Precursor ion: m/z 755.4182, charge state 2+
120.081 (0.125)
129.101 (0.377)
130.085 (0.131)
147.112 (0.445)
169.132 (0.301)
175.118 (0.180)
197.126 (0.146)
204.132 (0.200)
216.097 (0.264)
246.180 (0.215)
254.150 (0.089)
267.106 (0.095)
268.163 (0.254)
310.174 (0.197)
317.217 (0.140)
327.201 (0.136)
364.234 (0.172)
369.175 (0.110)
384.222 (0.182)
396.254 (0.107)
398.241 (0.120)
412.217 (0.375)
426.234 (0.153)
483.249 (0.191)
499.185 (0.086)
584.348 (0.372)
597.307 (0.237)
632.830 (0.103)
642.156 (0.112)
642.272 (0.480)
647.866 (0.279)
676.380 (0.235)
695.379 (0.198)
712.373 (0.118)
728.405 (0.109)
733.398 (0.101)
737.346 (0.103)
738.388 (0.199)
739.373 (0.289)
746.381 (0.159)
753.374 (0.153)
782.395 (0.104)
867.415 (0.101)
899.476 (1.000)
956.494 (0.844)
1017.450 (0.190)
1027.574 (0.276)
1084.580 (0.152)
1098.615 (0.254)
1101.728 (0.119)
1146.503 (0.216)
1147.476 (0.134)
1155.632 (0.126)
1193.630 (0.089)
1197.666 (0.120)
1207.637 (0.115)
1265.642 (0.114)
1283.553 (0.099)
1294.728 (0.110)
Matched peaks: 147.112 -> y1+ | 246.180 -> y2+ | 317.217 -> y3+ | 899.476 -> y9+ | 1027.574 -> y10+ | 1098.615 -> y11+ | 1197.666 -> y12+ | 1294.728 -> y13+ | 647.866 -> y13++ | 676.380 -> y14++ | 216.097 -> b2+ | 412.217 -> b4+ | 483.249 -> b5+ | 597.307 -> b12++ | 632.830 -> b13++ | 129.101 -> y1-H2O+ | 130.085 -> y1-NH3+ | 384.222 -> a4+ | 254.150 -> int. GPV | 268.163 -> int. PVA
Hits: {"[Carbamidomethyl]-TGPVAKPLADADAVK": 0.90}
Formula: C66H112N18O22 | Calculated mass: 1508.8199 Da | Error: +1.3 ppm | Bonds covered: 9 of 14 | Precursor neutral mass: 1508.822 Da

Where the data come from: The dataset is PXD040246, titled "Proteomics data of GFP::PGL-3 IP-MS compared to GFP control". In terms of species, the sample is from Caenorhabditis elegans. Recorded for this sample: material: embryos; treatment: heat stress (26 °C); extract: GFP-Trap immunoprecipitation. The peptides result from digestion with trypsin. Data were collected with HCD fragmentation on Orbitrap Exploris 480.